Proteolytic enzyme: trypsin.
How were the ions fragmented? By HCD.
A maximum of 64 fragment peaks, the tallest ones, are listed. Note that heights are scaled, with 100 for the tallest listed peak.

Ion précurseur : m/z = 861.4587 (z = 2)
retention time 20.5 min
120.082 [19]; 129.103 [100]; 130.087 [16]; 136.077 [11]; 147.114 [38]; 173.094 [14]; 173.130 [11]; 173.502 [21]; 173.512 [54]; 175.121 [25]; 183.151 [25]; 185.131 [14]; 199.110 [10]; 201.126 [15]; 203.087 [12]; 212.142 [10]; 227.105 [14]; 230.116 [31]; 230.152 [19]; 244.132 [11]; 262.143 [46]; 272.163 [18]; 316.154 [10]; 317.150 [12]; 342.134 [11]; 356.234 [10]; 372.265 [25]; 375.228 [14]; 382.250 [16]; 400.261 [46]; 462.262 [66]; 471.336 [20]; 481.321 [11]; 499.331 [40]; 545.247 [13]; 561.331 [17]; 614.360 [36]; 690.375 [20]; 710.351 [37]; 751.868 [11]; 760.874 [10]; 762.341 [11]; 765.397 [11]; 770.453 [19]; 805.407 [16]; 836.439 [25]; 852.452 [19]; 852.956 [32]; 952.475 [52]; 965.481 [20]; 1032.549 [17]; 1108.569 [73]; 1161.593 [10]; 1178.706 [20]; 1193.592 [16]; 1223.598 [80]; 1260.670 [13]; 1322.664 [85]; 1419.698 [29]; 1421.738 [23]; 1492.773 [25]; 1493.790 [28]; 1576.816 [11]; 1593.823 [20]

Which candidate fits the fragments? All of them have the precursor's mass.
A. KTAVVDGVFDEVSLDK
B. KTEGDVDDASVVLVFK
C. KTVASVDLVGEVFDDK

Answer: A
Matched ions (b and y): 22 for A, 4 for B and 7 for C.

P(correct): 0.99
Assignments:
m/z 147.11: y1 +K
m/z 262.14: y2 +D
m/z 375.23: y3 +L
m/z 462.26: y4 +S
m/z 561.33: y5 +V
m/z 690.38: y6 +E
m/z 805.41: y7 +D
m/z 952.48: y8 +F
m/z 1108.57: y10 +GV
m/z 1223.60: y11 +D
m/z 1322.66: y12 +V
m/z 1421.74: y13 +V
m/z 1492.77: y14 +A
m/z 1593.82: y15 +T
m/z 230.15: b2 +KT
m/z 400.26: b4 +AV
m/z 499.33: b5 +V
m/z 614.36: b6 +D
m/z 770.45: b8 +GV
m/z 1032.55: b10 +FD
m/z 1161.59: b11 +E
m/z 1260.67: b12 +V
m/z 129.10: y1-18
m/z 130.09: y1-17
m/z 244.13: y2-18
m/z 212.14: b2-18
m/z 382.25: b4-18
m/z 481.32: b5-18
m/z 372.27: a4
m/z 471.34: a5
m/z 852.45: p-18^2+
m/z 852.96: p-17^2+
m/z 173.09: int(TA)
m/z 173.13: int(SL-28)
m/z 201.13: int(SL)
m/z 272.16: int(TAV)
m/z 316.15: int(EVS)
m/z 120.08: imm F